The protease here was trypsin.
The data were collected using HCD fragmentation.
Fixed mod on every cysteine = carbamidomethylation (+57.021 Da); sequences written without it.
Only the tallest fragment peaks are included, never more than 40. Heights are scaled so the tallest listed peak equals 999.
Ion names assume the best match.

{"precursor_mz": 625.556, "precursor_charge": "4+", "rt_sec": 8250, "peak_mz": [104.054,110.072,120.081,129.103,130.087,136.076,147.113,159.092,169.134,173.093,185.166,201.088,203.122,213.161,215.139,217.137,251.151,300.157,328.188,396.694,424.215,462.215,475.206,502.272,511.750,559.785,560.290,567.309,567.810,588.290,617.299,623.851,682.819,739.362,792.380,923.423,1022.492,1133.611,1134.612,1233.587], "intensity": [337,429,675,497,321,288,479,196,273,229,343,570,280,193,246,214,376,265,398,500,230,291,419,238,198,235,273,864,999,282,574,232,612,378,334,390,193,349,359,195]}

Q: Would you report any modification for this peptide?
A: Affirmative: deamidation on N12.

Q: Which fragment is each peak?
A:
147.11: y1 +K
502.27: y8++
559.79: y9++ +D
1233.59: y10 +N[+0.9840]
617.30: y10++
682.82: y11++ +M
739.36: y12++ +L
475.21: b4
588.29: b5 +I
792.38: b7 +FG
396.69: b7++
923.42: b8 +M
462.22: b8++
1022.49: b9 +V
511.75: b9++
129.10: y1-H2O
130.09: y1-NH3
185.17: VL-CO internal
213.16: VL internal
251.15: HI internal
104.05: imm. M
110.07: imm. H
120.08: imm. F
159.09: imm. W
560.29: y9++ isotope

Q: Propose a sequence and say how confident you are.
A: AHEHIFGMVLMN[+0.9840]DWSARDIQK
Probability: 98%
Alternatives: none close

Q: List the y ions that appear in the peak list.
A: y1, y8, y9, y10, y11 and y12.

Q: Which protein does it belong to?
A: Fumarylacetoacetase (FAH, P16930), residues 221 to 241.